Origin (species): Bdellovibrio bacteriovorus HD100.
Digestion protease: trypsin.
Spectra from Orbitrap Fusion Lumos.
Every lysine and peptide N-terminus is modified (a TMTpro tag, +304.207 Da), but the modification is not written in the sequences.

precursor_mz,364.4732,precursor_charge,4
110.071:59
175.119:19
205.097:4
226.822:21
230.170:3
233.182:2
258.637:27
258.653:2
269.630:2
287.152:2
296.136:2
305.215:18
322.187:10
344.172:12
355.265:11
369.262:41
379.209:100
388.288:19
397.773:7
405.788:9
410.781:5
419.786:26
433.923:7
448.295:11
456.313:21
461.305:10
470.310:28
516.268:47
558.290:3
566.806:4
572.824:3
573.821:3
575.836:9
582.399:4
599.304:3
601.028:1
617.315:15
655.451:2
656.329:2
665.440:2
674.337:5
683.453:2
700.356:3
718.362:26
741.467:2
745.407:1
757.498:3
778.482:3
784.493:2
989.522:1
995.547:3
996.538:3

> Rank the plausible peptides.
KTTHGFR [99%]

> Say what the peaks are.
[(379.209, "y3"), (110.071, "imm(H)"), (516.268, "y4"), (369.262, "b1++"), (470.310, "b3++"), (258.637, "y4++"), (419.786, "b2++"), (718.362, "y6"), (175.119, "y1"), (305.215, "tag ion"), (617.315, "y5"), (461.305, "b3-H2O++"), (322.187, "y2"), (410.781, "b2-H2O++"), (205.097, "internal GF"), (700.356, "y6-H2O"), (599.304, "y5-H2O"), (296.136, "internal THG")]

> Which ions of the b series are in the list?
b1, b2 and b3.

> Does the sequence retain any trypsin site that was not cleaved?
The count is 1, after K1.